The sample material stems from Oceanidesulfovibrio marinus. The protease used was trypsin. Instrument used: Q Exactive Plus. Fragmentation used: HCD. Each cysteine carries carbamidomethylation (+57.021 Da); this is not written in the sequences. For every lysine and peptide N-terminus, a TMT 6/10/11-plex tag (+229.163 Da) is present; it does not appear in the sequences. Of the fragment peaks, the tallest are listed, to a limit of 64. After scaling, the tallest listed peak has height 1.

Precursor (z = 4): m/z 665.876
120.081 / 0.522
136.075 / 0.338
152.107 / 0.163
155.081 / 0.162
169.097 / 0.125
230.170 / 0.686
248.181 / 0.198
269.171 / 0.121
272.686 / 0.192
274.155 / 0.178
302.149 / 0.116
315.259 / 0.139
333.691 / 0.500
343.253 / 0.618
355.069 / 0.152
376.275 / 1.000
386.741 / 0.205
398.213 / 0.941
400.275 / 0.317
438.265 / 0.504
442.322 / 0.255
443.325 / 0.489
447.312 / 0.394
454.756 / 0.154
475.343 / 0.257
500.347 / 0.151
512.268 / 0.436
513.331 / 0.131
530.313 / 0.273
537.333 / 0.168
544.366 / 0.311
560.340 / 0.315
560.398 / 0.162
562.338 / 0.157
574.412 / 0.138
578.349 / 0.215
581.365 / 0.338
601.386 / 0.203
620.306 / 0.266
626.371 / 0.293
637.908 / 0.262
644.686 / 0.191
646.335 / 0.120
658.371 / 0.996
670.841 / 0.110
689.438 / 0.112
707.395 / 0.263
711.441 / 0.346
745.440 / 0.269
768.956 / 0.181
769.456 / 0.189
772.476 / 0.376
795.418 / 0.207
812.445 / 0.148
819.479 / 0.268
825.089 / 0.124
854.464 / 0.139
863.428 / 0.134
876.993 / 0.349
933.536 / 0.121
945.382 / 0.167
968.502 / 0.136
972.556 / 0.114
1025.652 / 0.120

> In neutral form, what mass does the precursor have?
Take the m/z, subtract 1.00728, multiply what remains by 4, and you get 2659.475 Da.

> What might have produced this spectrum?
1. AHVEELDTDFIKDELAK, very strong, 99%

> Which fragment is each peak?
y1+ 376.28 | b5++ 398.21 | whole tag 230.17 | immonium F 120.08 | b2+ 438.27 | b4++ 333.69 | b7++ 512.27 | y2+ 447.31 | y11++ 876.99 | y8++ 711.44 | y6++ 581.37 | y10++ 819.48 | b9++ 620.31 | y7++ 637.91 | b5+ 795.42 | y9++ M+1 769.46 | y9++ 768.96 | b3+ 537.33 | y3+ 560.40 | b6++ 454.76 | y12++ 933.54 | b3++ 269.17 | y4+ 689.44

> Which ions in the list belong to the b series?
b2, b3, b4, b5, b6, b7 and b9.

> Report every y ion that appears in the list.
y1, y2, y3, y4, y6, y7, y8, y9, y10, y11 and y12.

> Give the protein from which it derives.
Adenylosuccinate lyase (DQK91_02565, A0A6P1ZM09), residues 61 to 77.